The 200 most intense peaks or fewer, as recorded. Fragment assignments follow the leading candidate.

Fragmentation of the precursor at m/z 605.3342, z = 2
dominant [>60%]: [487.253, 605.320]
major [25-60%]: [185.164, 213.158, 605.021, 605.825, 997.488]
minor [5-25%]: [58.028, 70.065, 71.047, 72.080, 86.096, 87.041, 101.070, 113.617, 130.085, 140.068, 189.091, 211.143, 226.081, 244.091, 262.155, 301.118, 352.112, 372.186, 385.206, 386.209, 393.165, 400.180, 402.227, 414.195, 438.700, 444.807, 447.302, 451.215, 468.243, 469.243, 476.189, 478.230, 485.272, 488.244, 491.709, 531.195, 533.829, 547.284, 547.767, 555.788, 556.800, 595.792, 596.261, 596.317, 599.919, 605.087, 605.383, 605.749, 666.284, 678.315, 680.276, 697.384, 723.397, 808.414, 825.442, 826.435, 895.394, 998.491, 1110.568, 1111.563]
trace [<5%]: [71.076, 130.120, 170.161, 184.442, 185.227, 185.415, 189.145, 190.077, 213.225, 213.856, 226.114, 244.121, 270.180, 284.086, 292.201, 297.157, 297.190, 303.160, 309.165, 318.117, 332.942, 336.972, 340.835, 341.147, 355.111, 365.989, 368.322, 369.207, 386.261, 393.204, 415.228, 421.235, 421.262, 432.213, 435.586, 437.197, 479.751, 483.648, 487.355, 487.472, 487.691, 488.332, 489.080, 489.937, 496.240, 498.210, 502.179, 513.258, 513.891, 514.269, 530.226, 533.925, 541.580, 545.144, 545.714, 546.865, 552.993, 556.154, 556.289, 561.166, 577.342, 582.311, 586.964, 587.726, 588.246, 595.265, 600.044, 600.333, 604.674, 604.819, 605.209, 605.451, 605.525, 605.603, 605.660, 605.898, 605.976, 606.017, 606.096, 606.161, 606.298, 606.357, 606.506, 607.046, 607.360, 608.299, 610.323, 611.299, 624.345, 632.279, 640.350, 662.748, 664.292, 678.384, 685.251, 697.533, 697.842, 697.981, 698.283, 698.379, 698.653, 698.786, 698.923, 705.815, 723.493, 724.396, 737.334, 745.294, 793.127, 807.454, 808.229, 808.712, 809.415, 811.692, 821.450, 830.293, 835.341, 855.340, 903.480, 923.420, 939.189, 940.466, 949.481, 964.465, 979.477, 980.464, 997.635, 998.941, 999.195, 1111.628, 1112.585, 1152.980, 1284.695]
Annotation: [(605.320, "prec++"), (487.253, "y4"), (185.164, "a2"), (213.158, "b2"), (997.488, "y9"), (998.491, "y9 13C"), (697.384, "y6"), (244.091, "int. DQ"), (211.143, "int. PL"), (385.206, "b4"), (414.195, "int. LGDQ"), (825.442, "y7"), (86.096, "Imm-L/I"), (555.788, "y10++"), (808.414, "y7-NH3"), (72.080, "Imm-V"), (130.085, "y1-NH3"), (723.397, "b7"), (372.186, "y3-H2O"), (70.065, "Imm-P"), (1110.568, "y10"), (1111.563, "y10 13C"), (596.317, "prec-H2O++"), (101.070, "Imm-Q"), (940.466, "y8"), (809.415, "y7-NH3 13C"), (513.258, "b5"), (979.477, "y9-H2O"), (600.333, "y5"), (556.289, "y10++ 13C"), (724.396, "b7 13C"), (496.240, "b5-NH3"), (270.180, "b3"), (980.464, "y9-NH3")]
Match: VLGDQPLPENK
Match confidence: 0.90
Chemical formula: C53H88N14O18 | Monoisotopic mass: 1208.6401 Da | Bond coverage: 7 of 10 | Source protein: acetate--CoA ligase (ADP-forming) (HFX_0998, I3R3A6) | Residues: 286-296 | Order taken from the database: P8-K11

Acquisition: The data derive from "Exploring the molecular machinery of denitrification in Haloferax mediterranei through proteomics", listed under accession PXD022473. Material from Haloferax mediterranei ATCC 33500 was analysed. Proteolytic enzyme: trypsin. Fragmentation used: CID.